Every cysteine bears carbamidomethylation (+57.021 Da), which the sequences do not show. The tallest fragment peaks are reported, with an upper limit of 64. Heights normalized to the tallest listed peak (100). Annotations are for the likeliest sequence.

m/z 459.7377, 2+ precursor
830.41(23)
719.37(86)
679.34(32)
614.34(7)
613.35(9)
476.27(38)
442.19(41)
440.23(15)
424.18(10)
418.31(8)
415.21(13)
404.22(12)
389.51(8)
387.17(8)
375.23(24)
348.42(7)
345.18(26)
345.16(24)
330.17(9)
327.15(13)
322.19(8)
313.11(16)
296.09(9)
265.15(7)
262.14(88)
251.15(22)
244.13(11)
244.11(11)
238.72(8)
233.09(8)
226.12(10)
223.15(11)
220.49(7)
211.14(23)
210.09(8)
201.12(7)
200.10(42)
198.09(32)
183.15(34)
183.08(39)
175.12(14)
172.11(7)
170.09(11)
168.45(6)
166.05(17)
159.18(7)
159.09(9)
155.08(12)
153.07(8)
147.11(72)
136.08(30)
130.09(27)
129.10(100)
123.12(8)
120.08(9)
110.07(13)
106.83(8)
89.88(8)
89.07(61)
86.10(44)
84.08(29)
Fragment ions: 84.08: imm(K-NH3); 86.10: imm(L/I); 129.10: y1-H2O+; 130.09: y1-NH3+; 147.11: y1+; 159.09: imm(W); 172.11: a2+; 183.08: b2-NH3+; 200.10: b2+; 244.13: y2-H2O+; 262.14: y2+; 327.15: internal GWT-H2O; 330.17: internal TLD; 345.16: internal GWT; 375.23: y3+; 415.21: y7-H2O++; 476.27: y4+; 719.37: y6+; 830.41: y7-NH3+
Top candidate: AQGWTLDK (prob. 0.99)
Modified residues: none | Error: +0.2 ppm | Intensity explained: 53% | Backbone bonds with an ion: 5 of 7 | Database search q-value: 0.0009 | Stretches of unproven order: A1-Q2, G3-W4

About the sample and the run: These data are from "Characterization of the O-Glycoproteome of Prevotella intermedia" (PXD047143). The biological material was derived from Prevotella intermedia ATCC 25611 = DSM 20706. Experimental condition: strain: ATCC 25611. The peptides result from digestion with trypsin. Run on Orbitrap Fusion Lumos.